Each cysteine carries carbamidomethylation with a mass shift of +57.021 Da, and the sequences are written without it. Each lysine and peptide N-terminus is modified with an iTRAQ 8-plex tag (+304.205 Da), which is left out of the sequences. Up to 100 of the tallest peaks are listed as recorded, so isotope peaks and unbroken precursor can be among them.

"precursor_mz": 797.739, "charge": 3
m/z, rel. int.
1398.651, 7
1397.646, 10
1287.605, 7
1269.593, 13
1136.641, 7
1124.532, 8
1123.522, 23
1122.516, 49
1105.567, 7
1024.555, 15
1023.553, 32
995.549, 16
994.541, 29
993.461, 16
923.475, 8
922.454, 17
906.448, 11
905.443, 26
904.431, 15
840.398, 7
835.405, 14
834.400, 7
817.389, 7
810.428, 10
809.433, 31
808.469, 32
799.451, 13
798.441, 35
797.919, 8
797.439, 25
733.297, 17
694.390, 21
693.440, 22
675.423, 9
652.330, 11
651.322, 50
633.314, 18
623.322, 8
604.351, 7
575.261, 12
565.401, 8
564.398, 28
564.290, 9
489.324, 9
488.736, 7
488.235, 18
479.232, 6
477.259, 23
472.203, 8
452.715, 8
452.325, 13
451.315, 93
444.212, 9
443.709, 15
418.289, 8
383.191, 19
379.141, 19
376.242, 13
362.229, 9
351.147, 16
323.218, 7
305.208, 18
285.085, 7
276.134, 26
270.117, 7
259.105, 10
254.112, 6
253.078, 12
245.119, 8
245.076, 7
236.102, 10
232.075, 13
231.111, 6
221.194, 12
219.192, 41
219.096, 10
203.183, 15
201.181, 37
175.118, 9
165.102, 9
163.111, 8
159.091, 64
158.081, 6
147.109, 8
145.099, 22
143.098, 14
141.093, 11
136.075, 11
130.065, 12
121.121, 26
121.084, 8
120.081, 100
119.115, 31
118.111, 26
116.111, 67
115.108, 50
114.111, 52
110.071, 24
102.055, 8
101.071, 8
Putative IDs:
1. GDSSPSSAEFQWDELK [99%]
Modified residues: only the fixed ones
Cleavages seen: 13 of 15
Precursor neutral mass: 2390.195 Da
Residues the ladder does not order: P5-S6, S7-A8
Assignments:
m/z 451.315: y1
m/z 116.111: reporter ion
m/z 159.091: imm(W)
m/z 114.111: reporter ion
m/z 115.108: reporter ion
m/z 651.322: b4
m/z 1122.516: b9
m/z 808.469: y4
m/z 119.115: reporter ion
m/z 994.541: y5
m/z 564.398: y2
m/z 121.121: reporter ion
m/z 276.134: int(FQ)
m/z 905.443: y13-H2O++
m/z 118.111: reporter ion
m/z 477.259: b2
m/z 1123.522: b9 isotope
m/z 693.440: y3
m/z 633.314: b4-H2O
m/z 995.549: y5 isotope
m/z 993.461: b8
m/z 904.431: b7-H2O
m/z 835.405: b6
m/z 1269.593: b10
m/z 652.330: b4 isotope
m/z 1397.646: b11
m/z 564.290: b3
m/z 675.423: y3-H2O
m/z 362.229: b1
m/z 472.203: int(PSSAE)
m/z 102.055: imm(E)
m/z 101.071: imm(Q)
m/z 1124.532: b9 2nd isotope
m/z 565.401: y2 isotope
m/z 1398.651: b11 isotope
m/z 245.076: int(DE)
m/z 817.389: b6-H2O
m/z 1105.567: y6-NH3

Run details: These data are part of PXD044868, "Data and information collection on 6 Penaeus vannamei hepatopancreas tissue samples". The sample derives from Penaeus vannamei. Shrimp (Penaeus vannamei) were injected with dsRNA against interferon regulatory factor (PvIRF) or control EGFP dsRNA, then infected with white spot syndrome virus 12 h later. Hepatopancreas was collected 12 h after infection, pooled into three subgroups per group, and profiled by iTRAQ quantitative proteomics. Recorded for this sample: material: hepatopancreas; treatment: white spot syndrome virus infection; time: 12 h post infection. Proteins were subjected to digestion with trypsin. MS/MS acquired on Q Exactive HF.